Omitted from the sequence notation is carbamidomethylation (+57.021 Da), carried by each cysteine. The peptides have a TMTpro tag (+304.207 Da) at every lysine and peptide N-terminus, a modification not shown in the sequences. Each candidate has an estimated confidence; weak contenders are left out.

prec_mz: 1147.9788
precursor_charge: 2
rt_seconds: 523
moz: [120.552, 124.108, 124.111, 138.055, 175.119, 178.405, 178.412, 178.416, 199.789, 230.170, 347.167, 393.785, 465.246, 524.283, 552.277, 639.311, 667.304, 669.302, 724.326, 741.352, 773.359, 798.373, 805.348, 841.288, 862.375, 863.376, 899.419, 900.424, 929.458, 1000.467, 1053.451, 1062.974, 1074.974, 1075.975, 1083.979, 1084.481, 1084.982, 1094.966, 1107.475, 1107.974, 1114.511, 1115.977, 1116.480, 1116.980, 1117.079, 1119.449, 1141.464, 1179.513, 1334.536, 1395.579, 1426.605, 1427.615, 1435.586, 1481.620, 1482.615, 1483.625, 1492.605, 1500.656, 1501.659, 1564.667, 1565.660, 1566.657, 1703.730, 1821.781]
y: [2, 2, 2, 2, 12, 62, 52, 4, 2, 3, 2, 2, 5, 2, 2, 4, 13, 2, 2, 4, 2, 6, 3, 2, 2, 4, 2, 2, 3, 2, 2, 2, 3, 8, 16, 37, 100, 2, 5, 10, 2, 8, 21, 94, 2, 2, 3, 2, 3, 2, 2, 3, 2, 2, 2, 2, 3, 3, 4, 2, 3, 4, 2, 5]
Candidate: CSDM(+15.99)SSENTTGPPSSM(+15.99)DR
Assignment confidence: very likely
Also possible: none found
Modifications: oxidation on M4 and oxidation on M16
Chemical formula: C81[13C]7H144N24[15N]2O39S3
Mass error: +0.4 ppm
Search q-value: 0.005
Precursor neutral mass: 2293.943 Da
Order taken from the database: S5-T10, P12-D17
Fragment annotation: 175.119 y1; 805.348 y7; 862.375 y8; 1481.620 y14; 465.246 b1; 552.277 b2; 667.304 b3; 741.352 y7-CH4SO; 798.373 y8-CH4SO; 899.419 y9-CH4SO; 1000.467 y10-CH4SO; 1114.511 y11-CH4SO; 1053.451 b7-CH4SO; 1426.605 b11-CH4SO; 524.283 a2; 639.311 a3; 1115.977 precursor-CH4SO 2+; 900.424 y9-CH4SO M+1; 1427.615 b11-CH4SO M+1; 1482.615 y14 M+1; 1483.625 y14 M+2

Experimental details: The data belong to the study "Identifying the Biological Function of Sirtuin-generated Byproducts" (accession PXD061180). Species: Homo sapiens. Experimental condition: strain: HCT116; material: cell lysate; extract: soluble fraction after 48-58 °C heat gradient; multiplexed treatments: water control, O-acetyl-ADP-ribose, ADP-ribose, nicotinamide, NAD, AMP (1 mM each). Protease used: trypsin. For these measurements the instrument was Orbitrap Fusion Lumos and fragmentation was done by HCD.